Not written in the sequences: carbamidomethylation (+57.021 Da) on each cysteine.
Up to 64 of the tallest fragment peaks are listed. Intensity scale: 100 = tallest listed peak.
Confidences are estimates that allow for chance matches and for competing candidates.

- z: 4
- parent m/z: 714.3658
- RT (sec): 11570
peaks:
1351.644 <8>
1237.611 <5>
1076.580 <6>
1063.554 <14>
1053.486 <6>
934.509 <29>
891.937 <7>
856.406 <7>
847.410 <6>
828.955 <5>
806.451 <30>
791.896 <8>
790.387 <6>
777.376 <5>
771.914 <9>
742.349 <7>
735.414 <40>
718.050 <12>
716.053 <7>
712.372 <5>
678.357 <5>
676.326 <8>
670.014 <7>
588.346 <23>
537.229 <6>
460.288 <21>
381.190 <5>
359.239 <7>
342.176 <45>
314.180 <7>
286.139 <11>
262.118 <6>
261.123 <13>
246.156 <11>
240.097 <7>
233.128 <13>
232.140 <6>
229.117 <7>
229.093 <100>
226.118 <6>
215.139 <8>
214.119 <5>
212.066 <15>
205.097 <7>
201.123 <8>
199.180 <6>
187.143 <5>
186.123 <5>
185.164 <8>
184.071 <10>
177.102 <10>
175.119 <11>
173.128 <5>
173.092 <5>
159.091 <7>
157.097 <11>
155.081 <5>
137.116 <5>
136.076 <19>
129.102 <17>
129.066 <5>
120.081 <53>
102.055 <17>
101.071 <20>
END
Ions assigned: 175.12 y1 +R, 246.16 y2 +A, 359.24 y3 +I, 460.29 y4 +T, 588.35 y5 +Q, 735.41 y6 +F, 806.45 y7 +A, 934.51 y8 +Q, 1063.55 y9 +E, 229.09 b2 +NN, 342.18 b3 +I, 212.07 b2-NH3, 314.18 a3, 186.12 internal-NV-CO, 187.14 internal-TI-CO, 201.12 internal-VE-CO, 214.12 internal-NV, 215.14 internal-TI, 229.12 internal-VE, 233.13 internal-PY-CO, 261.12 internal-PY, 101.07 Q immonium, 102.06 E immonium, 120.08 F immonium, 136.08 Y immonium
Possible sequences:
  NNIPYFETSAKEAINVEQAFQTIAR (prob. 90%)
PTMs: none; Calculated monoisotopic mass: 2853.4297 Da; Cleavages seen: 11 of 24; Source protein: Ras-related protein Rab-7a (RAB7A, P51149); Precursor neutral mass: 2853.434 Da; Order not shown by the fragments: P4-V16

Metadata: Sample source (organism): Homo sapiens. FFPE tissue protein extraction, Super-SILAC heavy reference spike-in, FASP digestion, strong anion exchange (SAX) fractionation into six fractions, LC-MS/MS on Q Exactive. Experimental condition: material: prostate tissue (FFPE radical prostatectomy); extract: whole cell protein extract, SAX fractionated; method: Super-SILAC spike-in reference, Q Exactive. Digestion was done with trypsin. Fragmentation technique: HCD.